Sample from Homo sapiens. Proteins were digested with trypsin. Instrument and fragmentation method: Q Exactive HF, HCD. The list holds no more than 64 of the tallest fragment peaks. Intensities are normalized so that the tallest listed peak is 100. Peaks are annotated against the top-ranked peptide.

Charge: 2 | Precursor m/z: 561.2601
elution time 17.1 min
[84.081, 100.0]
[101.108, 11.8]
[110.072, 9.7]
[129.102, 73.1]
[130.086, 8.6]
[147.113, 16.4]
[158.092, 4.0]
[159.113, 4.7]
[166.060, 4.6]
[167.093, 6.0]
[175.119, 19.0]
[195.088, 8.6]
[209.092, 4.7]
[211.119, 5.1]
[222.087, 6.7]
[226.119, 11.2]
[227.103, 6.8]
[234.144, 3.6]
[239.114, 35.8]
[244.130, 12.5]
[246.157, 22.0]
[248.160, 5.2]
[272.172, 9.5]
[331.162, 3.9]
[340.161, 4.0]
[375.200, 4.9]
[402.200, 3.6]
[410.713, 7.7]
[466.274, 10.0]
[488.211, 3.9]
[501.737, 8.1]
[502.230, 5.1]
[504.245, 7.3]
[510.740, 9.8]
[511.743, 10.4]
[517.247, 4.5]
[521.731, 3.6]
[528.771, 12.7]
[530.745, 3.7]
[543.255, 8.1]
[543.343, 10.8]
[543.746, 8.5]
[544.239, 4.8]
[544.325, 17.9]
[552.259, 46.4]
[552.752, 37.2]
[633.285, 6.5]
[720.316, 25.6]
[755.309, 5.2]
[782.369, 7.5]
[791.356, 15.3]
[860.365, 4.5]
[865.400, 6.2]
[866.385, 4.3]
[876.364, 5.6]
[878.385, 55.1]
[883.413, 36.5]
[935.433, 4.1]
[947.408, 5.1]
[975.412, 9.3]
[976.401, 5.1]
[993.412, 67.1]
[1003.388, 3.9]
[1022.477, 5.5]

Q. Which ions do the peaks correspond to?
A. {"y1+": 175.119, "y2+": 246.157, "y3+": 375.200, "y4+": 504.245, "y5+": 633.285, "y6+": 720.316, "y7+": 791.356, "y8+": 878.385, "y9+": 993.412, "b2+": 244.130, "b3+": 331.162, "b4+": 402.200, "b8+": 876.364, "b9+": 947.408, "y1-NH3+": 158.092, "y9-H2O+": 975.412, "y9-H2O++": 488.211, "b2-H2O+": 226.119, "b2-NH3+": 227.103, "a1+": 101.108, "precursor-H2O++": 552.259, "precursor-NH3++": 552.752, "imm(K-NH3)": 84.081}

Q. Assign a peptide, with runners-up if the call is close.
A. {"KDSASEEEAR": 0.99}

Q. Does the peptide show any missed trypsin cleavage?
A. The sequence shows 1: after K1.

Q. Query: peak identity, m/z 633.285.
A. Ion: y5+. m/z: 633.285. Corresponds to the last 5 residues (EEEAR), charge 1+.

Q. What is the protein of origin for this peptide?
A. Cell growth-regulating nucleolar protein (LYAR, Q9NX58), residues 256 to 265.

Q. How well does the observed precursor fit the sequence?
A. m/z calculated: 561.2571. Resulting error: +5.3 ppm.